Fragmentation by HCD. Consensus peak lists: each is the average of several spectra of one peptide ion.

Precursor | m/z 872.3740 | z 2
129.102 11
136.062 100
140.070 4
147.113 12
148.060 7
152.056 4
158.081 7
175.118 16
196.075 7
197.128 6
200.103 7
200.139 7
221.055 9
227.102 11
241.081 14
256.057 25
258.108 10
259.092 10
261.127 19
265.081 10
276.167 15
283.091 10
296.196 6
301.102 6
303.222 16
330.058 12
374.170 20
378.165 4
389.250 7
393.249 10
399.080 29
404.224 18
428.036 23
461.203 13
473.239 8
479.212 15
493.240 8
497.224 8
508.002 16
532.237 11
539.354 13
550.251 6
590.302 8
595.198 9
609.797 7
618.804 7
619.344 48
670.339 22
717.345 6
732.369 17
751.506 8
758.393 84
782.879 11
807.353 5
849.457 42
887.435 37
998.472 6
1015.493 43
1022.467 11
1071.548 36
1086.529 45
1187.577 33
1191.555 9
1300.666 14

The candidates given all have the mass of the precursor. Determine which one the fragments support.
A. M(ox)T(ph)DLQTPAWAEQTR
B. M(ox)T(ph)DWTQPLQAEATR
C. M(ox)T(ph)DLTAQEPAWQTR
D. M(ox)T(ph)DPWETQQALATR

Option C. Compare the matched b and y ions: 5 for A, 3 for B, 10 for C and 3 for D.

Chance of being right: 99%
Labelled peaks: y1 = 175.118 | y2 = 276.167 | y3 = 404.224 | y4 = 590.302 | y6 = 758.393 | y7 = 887.435 | y8-NH3 = 998.472 | y8 = 1015.493 | y9 = 1086.529 | y10 = 1187.577 | y11 = 1300.666